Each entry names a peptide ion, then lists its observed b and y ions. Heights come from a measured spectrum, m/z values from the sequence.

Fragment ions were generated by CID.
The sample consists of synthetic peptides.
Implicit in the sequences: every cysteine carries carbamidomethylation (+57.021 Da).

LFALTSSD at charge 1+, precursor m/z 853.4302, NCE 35
<peaks>
#1 261.160|11 [b(2)]
#2 308.109|5 [y(3)]
#3 332.197|42 [b(3)]
#4 409.157|28 [y(4)]
#5 445.281|36 [b(4)]
#6 522.241|53 [y(5)]
#7 546.329|100 [b(5)]
#8 593.278|70 [y(6)]
#9 633.361|97 [b(6)]
#10 720.393|88 [b(7)]
#11 740.346|8 [y(7)]
</peaks>

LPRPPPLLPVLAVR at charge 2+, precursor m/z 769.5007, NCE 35
<peaks>
#1 345.224|2 [y(3)]
#2 367.245|22 [b(3)]
#3 386.247|1 [b(7)^2]
#4 442.789|2 [b(8)^2]
#5 458.309|2 [y(4)]
#6 464.298|1 [b(4)]
#7 489.329|2 [y(9)^2]
#8 491.316|5 [b(9)^2]
#9 537.855|10 [y(10)^2]
#10 540.850|5 [b(10)^2]
#11 557.377|1 [y(5)]
#12 561.351|1 [b(5)]
#13 586.382|8 [y(11)^2]
#14 597.392|3 [b(11)^2]
#15 632.911|10 [b(12)^2]
#16 654.430|7 [y(6)]
#17 658.404|2 [b(6)]
#18 664.432|28 [y(12)^2]
#19 682.445|4 [b(13)^2]
#20 712.959|19 [y(13)^2]
#21 771.488|2 [b(7)]
#22 880.598|1 [y(8)]
#23 884.572|12 [b(8)]
#24 977.651|6 [y(9)]
#25 981.624|2 [b(9)]
#26 1074.703|6 [y(10)]
#27 1080.693|4 [b(10)]
#28 1171.756|100 [y(11)]
#29 1193.777|3 [b(11)]
#30 1264.814|3 [b(12)]
#31 1363.882|10 [b(13)]
</peaks>

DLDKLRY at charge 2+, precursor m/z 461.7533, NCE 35
<peaks>
#1 182.081|14 [y(1)]
#2 229.118|14 [b(2)]
#3 290.184|14 [y(4)^2]
#4 338.182|16 [y(2)]
#5 344.145|7 [b(3)]
#6 347.698|45 [y(5)^2]
#7 371.216|28 [b(6)^2]
#8 404.240|100 [y(6)^2]
#9 451.266|38 [y(3)]
#10 472.240|1 [b(4)]
#11 579.361|36 [y(4)]
#12 585.324|4 [b(5)]
#13 694.388|54 [y(5)]
#14 741.425|10 [b(6)]
</peaks>

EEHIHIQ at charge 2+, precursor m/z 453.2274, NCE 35
<peaks>
#1 147.076|36 [y(1)]
#2 259.092|10 [b(2)]
#3 260.160|46 [y(2)]
#4 324.185|100 [y(5)^2]
#5 380.193|32 [b(6)^2]
#6 388.706|67 [y(6)^2]
#7 396.151|38 [b(3)]
#8 397.219|43 [y(3)]
#9 509.235|8 [b(4)]
#10 510.303|41 [y(4)]
#11 646.294|29 [b(5)]
#12 647.362|42 [y(5)]
#13 759.378|45 [b(6)]
#14 776.405|6 [y(6)]
</peaks>

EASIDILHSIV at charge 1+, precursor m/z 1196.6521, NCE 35
<peaks>
#1 455.261|28 [y(4)]
#2 568.345|18 [y(5)]
#3 629.314|5 [b(6)]
#4 681.429|11 [y(6)]
#5 742.398|7 [b(7)]
#6 796.456|5 [y(7)]
#7 879.457|77 [b(8)]
#8 909.540|2 [y(8)]
#9 966.489|81 [b(9)]
#10 996.572|12 [y(9)]
#11 1067.609|4 [y(10)]
#12 1079.573|100 [b(10)]
</peaks>

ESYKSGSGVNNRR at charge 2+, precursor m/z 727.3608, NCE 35
<peaks>
#1 473.744|5 [y(9)^2]
#2 508.240|3 [b(4)]
#3 537.792|5 [y(10)^2]
#4 559.306|5 [y(4)]
#5 595.272|2 [b(5)]
#6 619.323|9 [y(11)^2]
#7 640.305|5 [b(12)^2]
#8 652.294|2 [b(6)]
#9 662.839|100 [y(12)^2]
#10 715.396|2 [y(6)]
#11 859.449|3 [y(8)]
#12 946.481|3 [y(9)]
#13 1279.603|14 [b(12)]
</peaks>

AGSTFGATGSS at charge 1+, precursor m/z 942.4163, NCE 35
<peaks>
#1 422.188|6 [y(5)]
#2 464.214|6 [b(5)]
#3 479.210|41 [y(6)]
#4 521.235|9 [b(6)]
#5 592.273|44 [b(7)]
#6 626.278|62 [y(7)]
#7 693.320|53 [b(8)]
#8 727.326|29 [y(8)]
#9 750.342|47 [b(9)]
#10 814.358|24 [y(9)]
#11 837.374|100 [b(10)]
</peaks>

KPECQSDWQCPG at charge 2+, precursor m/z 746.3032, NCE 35
<peaks>
#1 226.155|2 [b(2)]
#2 333.123|27 [y(3)]
#3 355.198|2 [b(3)]
#4 461.181|5 [y(4)]
#5 515.228|6 [b(4)]
#6 516.216|2 [b(8)^2]
#7 580.245|7 [b(9)^2]
#8 643.287|17 [b(5)]
#9 647.261|11 [y(5)]
#10 660.261|79 [b(10)^2]
#11 708.787|30 [b(11)^2]
#12 730.319|5 [b(6)]
#13 762.288|1 [y(6)]
#14 845.346|17 [b(7)]
#15 849.320|3 [y(7)]
#16 977.378|2 [y(8)]
#17 1031.425|21 [b(8)]
#18 1137.409|2 [y(9)]
#19 1159.484|66 [b(9)]
#20 1266.451|3 [y(10)]
#21 1319.514|100 [b(10)]
#22 1363.504|2 [y(11)]
</peaks>

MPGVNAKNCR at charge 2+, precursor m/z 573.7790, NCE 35
<peaks>
#1 229.101|6 [b(2)]
#2 286.122|10 [b(3)]
#3 335.150|6 [y(2)]
#4 381.687|6 [y(6)^2]
#5 385.190|10 [b(4)]
#6 431.222|10 [y(7)^2]
#7 449.193|23 [y(3)]
#8 459.732|65 [y(8)^2]
#9 486.723|4 [b(9)^2]
#10 499.233|15 [b(5)]
#11 508.259|100 [y(9)^2]
#12 577.287|4 [y(4)]
#13 648.325|15 [y(5)]
#14 698.365|6 [b(7)]
#15 762.368|56 [y(6)]
#16 861.436|8 [y(7)]
#17 918.457|23 [y(8)]
#18 972.439|6 [b(9)]
#19 1015.510|13 [y(9)]
</peaks>

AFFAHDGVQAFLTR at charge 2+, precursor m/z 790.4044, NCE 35
<peaks>
#1 276.167|5 [y(2)]
#2 366.181|18 [b(3)]
#3 389.251|10 [y(3)]
#4 437.218|5 [b(4)]
#5 522.749|1 [b(10)^2]
#6 536.319|18 [y(4)]
#7 572.299|68 [y(10)^2]
#8 574.277|28 [b(5)]
#9 607.356|44 [y(5)]
#10 681.352|61 [y(12)^2]
#11 689.304|42 [b(6)]
#12 703.349|2 [b(13)^2]
#13 735.415|51 [y(6)]
#14 746.326|12 [b(7)]
#15 754.886|8 [y(13)^2]
#16 834.483|13 [y(7)]
#17 845.394|29 [b(8)]
#18 891.505|93 [y(8)]
#19 973.453|12 [b(9)]
#20 1006.532|100 [y(9)]
#21 1044.490|13 [b(10)]
#22 1143.591|65 [y(10)]
#23 1191.558|16 [b(11)]
#24 1214.628|25 [y(11)]
#25 1304.642|11 [b(12)]
#26 1361.696|6 [y(12)]
#27 1405.690|3 [b(13)]
</peaks>

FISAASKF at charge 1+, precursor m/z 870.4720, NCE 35
<peaks>
#1 261.160|9 [b(2)]
#2 294.181|15 [y(2)]
#3 348.192|9 [b(3)]
#4 381.213|43 [y(3)]
#5 419.229|18 [b(4)]
#6 452.250|30 [y(4)]
#7 490.266|74 [b(5)]
#8 523.287|28 [y(5)]
#9 577.298|80 [b(6)]
#10 610.320|87 [y(6)]
#11 705.393|100 [b(7)]
#12 723.404|29 [y(7)]
</peaks>

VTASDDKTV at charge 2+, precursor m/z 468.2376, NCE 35
<peaks>
#1 201.123|35 [b(2)]
#2 219.134|6 [y(2)]
#3 272.160|3 [b(3)]
#4 332.661|2 [y(6)^2]
#5 347.229|2 [y(3)]
#6 359.193|5 [b(4)]
#7 368.180|10 [y(7)^2]
#8 409.698|11 [b(8)^2]
#9 418.703|7 [y(8)^2]
#10 462.256|29 [y(4)]
#11 577.283|10 [y(5)]
#12 589.246|1 [b(6)]
#13 664.315|29 [y(6)]
#14 717.341|16 [b(7)]
#15 735.352|100 [y(7)]
#16 818.389|27 [b(8)]
#17 836.400|12 [y(8)]
</peaks>

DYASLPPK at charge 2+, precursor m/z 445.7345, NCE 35
<peaks>
#1 147.113|2 [y(1)]
#2 244.166|3 [y(2)]
#3 279.098|37 [b(2)]
#4 341.218|47 [y(3)]
#5 350.135|16 [b(3)]
#6 388.221|3 [y(7)^2]
#7 437.167|25 [b(4)]
#8 454.302|8 [y(4)]
#9 541.334|30 [y(5)]
#10 550.251|16 [b(5)]
#11 612.372|100 [y(6)]
#12 647.304|3 [b(6)]
#13 744.356|2 [b(7)]
</peaks>